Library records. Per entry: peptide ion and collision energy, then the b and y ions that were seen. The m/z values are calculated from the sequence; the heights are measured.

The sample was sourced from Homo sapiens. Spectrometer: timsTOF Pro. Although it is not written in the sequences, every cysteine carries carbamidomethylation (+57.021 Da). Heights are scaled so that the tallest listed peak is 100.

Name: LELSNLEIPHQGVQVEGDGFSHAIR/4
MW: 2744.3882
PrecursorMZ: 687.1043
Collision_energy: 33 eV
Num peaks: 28
243.134 54 b2
288.203 68 y2
292.169 91 y5++
356.218 43 b3
359.240 58 y3
394.214 62 y7++
443.250 48 b4
480.238 59 y9++
496.299 35 y4
544.760 50 y10++
557.293 31 b5
583.331 80 y5
594.294 52 y11++
670.377 81 b6
730.399 43 y6
736.368 15 y14++
787.421 92 y7
799.420 43 b7
868.927 100 y16++
902.448 38 y8
912.504 34 b8
917.453 47 y17++
959.469 34 y9
973.995 34 y18++
1038.516 30 y19++
1088.512 5 y10
1095.059 51 y20++
1187.580 26 y11

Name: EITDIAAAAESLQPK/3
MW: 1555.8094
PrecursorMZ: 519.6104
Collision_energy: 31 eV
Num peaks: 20
243.134 47 b2
244.166 52 y2
351.195 16 y6++
372.224 24 y3
386.714 100 y7++
459.209 33 b4
485.308 47 y4
572.293 34 b5
572.340 12 y5
607.325 12 y12++
643.330 47 b6
701.383 58 y6
714.367 30 b7
714.391 38 y14++
772.420 41 y7
785.404 38 b8
843.457 37 y8
856.441 36 b9
914.494 83 y9
985.531 59 y10

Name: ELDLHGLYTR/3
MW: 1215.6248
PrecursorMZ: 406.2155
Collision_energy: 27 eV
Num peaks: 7
276.167 54 y2
373.701 58 y6++
439.230 39 y3
487.756 48 y8++
552.314 35 y4
609.336 100 y5
746.394 5 y6

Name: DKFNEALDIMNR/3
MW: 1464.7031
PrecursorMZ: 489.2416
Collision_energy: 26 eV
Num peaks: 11
391.198 47 b3
420.202 43 y3
505.241 45 b4
533.286 30 y4
634.283 75 b5
648.313 72 y5
705.320 100 b6
761.397 19 y6
818.404 46 b7
832.435 30 y7
933.431 33 b8

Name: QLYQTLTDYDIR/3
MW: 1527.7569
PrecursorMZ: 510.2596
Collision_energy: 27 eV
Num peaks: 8
288.203 100 y2
403.230 54 y3
405.213 38 b3
533.272 41 b4
566.293 53 y4
634.320 63 b5
681.320 57 y5
782.368 58 y6

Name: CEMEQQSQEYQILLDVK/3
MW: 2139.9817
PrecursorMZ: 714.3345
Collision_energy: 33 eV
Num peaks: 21
246.181 36 y2
290.081 54 b2
361.208 30 y3
421.121 100 b3
474.292 51 y4
496.295 83 y8++
550.164 56 b4
587.376 60 y5
624.845 35 y10++
678.222 25 b5
700.460 43 y6
732.391 47 y12++
806.281 27 b6
828.519 56 y7
893.313 20 b7
991.582 25 y8
1021.371 25 b8
1120.625 25 y9
1150.414 32 b9
1248.683 24 y10
1313.477 19 b10

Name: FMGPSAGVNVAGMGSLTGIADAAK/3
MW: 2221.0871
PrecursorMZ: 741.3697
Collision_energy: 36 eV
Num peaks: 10
404.214 62 y4
588.335 56 y6
645.357 49 y7
681.358 34 y15++
738.380 100 y16++
746.404 36 y8
747.349 23 b8
859.488 49 y9
1003.542 29 y11
1088.519 29 b12